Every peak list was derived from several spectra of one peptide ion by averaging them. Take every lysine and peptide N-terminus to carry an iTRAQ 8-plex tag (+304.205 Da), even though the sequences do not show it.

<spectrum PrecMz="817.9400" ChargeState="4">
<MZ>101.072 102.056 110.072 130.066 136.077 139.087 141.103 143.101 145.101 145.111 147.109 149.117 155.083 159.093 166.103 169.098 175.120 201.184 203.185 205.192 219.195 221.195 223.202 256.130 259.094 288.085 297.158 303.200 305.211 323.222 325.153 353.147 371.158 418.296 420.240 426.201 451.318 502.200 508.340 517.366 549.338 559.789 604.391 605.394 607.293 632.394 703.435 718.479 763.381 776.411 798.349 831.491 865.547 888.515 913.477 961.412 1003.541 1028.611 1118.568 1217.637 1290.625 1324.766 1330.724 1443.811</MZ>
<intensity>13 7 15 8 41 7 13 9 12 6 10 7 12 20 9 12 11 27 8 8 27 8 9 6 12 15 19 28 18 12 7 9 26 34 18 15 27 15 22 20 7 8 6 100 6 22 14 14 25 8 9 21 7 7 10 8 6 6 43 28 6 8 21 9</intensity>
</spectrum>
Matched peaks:
451.318: y_1
508.340: y_2
605.394: y_3
303.200: y_3^2+
718.479: y_4
865.547: y_5
1028.611: y_6
1324.766: y_9
913.477: y_14^2+
418.296: b_1
517.366: b_2
632.394: b_3
703.435: b_4
831.491: b_5
888.515: b_6
1003.541: b_7
1118.568: b_8
1217.637: b_9
1330.724: b_10
1443.811: b_11
604.391: a_3
141.103: PA-CO internal
155.083: PG internal
169.098: PA internal
256.130: PGT internal
288.085: GN[Deamidated]D internal
297.158: PAQ internal
371.158: PGTD internal
502.200: PGTDM internal
607.293: PAQYF internal
101.072: immonium Q
136.077: immonium Y
305.211: cleaved tag
Best match: IVDAQGN[Deamidated]DVLIPGTDMPAQYFLPGK, 0.99
Matched intensity: 65%
Source protein: DNA-directed RNA polymerase subunit beta' (rpoC, P0A8T7)
Position in protein: 1080-1104
Species: Escherichia coli

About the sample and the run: Source species: Escherichia coli. Fragmented using HCD.